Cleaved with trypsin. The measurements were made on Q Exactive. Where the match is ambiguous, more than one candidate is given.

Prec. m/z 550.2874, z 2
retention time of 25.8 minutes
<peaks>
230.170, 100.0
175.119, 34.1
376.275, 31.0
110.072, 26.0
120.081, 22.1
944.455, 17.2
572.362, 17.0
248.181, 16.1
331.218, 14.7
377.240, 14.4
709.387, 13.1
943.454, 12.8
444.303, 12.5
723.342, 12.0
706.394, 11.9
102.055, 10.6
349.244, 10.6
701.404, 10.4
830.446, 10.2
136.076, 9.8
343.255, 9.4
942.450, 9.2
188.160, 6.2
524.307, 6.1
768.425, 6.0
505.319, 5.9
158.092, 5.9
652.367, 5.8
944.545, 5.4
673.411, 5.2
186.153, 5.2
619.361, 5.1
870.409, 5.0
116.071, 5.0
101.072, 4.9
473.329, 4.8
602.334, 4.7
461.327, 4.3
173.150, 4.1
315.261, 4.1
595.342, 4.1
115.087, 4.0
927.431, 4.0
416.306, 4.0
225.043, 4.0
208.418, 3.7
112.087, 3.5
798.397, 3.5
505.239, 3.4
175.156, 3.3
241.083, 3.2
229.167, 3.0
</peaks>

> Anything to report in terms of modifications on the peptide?
Yes, it has a TMT 6/10/11-plex tag on the N-terminus.

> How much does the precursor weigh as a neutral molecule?
(m/z − 1.00728) × 2 = 1098.560 Da.

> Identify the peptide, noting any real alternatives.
{"[TMT6plex]-FFAGGSER": 0.99}

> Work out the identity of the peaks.
102.055 immonium E, 112.087 immonium R-NH3, 120.081 immonium F, 158.092 y1-NH3, 175.119 y1, 230.170 tag ion, 349.244 a1, 377.240 b1, 505.239 y5, 524.307 b2, 595.342 b3, 652.367 b4, 709.387 b5, 723.342 y7

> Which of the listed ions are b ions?
b1, b2, b3, b4 and b5.

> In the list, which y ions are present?
y1, y5 and y7.

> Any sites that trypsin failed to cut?
No site was missed.

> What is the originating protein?
NSFL1 cofactor p47 (nsfl1c, Q5U3U1), residues 93 to 100.